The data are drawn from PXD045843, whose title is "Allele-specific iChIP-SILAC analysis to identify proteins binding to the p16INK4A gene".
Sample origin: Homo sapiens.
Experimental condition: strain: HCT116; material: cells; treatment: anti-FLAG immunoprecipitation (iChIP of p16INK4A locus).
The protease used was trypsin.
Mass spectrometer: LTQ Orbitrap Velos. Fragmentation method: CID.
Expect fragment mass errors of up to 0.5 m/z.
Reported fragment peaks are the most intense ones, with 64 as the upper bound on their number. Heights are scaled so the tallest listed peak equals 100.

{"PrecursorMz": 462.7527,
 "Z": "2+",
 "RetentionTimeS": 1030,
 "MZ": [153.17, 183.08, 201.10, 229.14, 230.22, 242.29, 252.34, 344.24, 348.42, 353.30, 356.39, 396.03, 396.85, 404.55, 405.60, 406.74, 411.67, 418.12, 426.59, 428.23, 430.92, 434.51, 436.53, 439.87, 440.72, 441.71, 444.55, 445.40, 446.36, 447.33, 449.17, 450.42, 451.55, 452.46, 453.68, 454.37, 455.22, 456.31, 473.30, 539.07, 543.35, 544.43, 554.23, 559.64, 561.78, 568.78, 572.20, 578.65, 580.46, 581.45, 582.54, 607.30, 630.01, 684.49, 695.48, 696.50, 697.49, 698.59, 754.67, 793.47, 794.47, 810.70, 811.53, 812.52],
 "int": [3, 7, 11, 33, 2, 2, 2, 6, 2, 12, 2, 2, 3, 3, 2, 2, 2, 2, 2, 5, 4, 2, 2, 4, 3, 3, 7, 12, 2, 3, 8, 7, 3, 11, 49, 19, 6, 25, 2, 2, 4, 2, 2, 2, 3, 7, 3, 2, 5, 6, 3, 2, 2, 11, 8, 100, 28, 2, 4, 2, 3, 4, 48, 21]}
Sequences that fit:
1. MYSDLR[Label:13C(6)]K[Label:13C(6)] (40%)
2. other (60%)
Measured neutral mass: 923.491 Da
Identified fragments: {"y1": 153.17, "y3": 428.23, "precursor-H2O++": 453.68, "y4": 543.35, "y6": 793.47}